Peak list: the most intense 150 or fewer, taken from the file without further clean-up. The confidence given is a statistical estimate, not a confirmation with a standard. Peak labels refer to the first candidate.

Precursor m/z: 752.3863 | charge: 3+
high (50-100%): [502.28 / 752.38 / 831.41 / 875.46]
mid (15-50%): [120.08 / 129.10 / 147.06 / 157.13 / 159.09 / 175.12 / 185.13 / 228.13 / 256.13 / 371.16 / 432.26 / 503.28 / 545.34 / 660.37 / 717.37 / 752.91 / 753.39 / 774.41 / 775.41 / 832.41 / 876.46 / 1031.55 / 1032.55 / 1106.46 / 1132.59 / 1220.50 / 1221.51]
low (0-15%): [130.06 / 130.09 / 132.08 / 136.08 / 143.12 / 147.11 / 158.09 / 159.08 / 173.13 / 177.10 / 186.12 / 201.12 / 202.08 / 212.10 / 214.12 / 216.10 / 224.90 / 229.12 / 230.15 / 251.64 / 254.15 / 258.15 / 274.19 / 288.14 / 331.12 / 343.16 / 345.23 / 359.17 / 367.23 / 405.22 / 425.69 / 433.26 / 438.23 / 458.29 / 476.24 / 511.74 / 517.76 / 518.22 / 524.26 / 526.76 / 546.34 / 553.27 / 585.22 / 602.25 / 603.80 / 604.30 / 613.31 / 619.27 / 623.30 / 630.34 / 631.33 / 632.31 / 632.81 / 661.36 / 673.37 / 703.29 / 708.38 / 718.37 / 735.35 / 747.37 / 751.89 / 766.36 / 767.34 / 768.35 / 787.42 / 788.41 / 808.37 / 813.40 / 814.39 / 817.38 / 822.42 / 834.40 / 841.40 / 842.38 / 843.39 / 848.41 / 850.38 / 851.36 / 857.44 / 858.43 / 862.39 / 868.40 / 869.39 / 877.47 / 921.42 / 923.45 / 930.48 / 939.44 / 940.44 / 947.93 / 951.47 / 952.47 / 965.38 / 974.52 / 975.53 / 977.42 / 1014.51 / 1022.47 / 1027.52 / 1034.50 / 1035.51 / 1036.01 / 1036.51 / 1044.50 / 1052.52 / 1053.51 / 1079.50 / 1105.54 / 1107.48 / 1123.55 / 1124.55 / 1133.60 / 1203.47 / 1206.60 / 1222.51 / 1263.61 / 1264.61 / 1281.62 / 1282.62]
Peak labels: 175.12 = y1 +R | 274.19 = y2 +V | 345.23 = y3 +A | 432.26 = y4 +S | 545.34 = y5 +I | 660.37 = y6 +D | 774.41 = y7 +N | 875.46 = y8 +T | 438.23 = y8^2+ | 974.52 = y9 +V | 1031.55 = y10 +G | 1132.59 = y11 +T | 717.37 = y14^2+ +ETA | 185.13 = b2 +AI | 359.17 = b3 +C(pam) | 708.38 = b6 +IVH | 822.42 = b7 +N | 951.47 = b8 +E | 476.24 = b8^2+ | 1052.52 = b9 +T | 526.76 = b9^2+ | 1123.55 = b10 +A | 1281.62 = b12 +TG | 158.09 = y1-NH3 | 857.44 = y8-H2O | 858.43 = y8-NH3 | 1014.51 = y10-NH3 | 834.40 = y16-NH3^2+ | 1027.52 = y19-NH3^2+ | 1034.50 = b9-H2O | 517.76 = b9-H2O^2+ | 1105.54 = b10-H2O | 553.27 = b10-H2O^2+ | 1206.60 = b11-H2O | 603.80 = b11-H2O^2+ | 1263.61 = b12-H2O | 632.31 = b12-H2O^2+ | 157.13 = a2 | 159.08 = internal TG | 173.13 = internal VT-CO | 201.12 = internal VT | 216.10 = internal TN | 229.12 = internal DI | 288.14 = internal IC(pam) | 331.12 = internal TND | 343.16 = internal NDI | 524.26 = internal C(pam)IVH | 433.26 = y4 isotope | 546.34 = y5 isotope | 604.30 = b11-H2O^2+ isotope | 632.81 = b12-H2O^2+ isotope | 775.41 = y7 isotope | 876.46 = y8 isotope | 877.47 = y8 2nd isotope | 952.47 = b8 isotope | 975.53 = y9 isotope | 1032.55 = y10 isotope | 1035.51 = b9-H2O isotope | 1036.51 = b9-H2O 2nd isotope | 1124.55 = b10 isotope | 1133.60 = y11 isotope | 1264.61 = b12-H2O isotope | 1282.62 = b12 isotope
Call: AIC(pam)IVHNETATGVTNDISAVR 75% / something unlisted 25%

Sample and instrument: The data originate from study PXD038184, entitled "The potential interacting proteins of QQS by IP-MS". The sample material stems from Arabidopsis thaliana. Recorded for this sample: material: anthers; time: flower stage 12-15; extract: immunoprecipitate. The digest was prepared with trypsin. Setup: LTQ, HCD.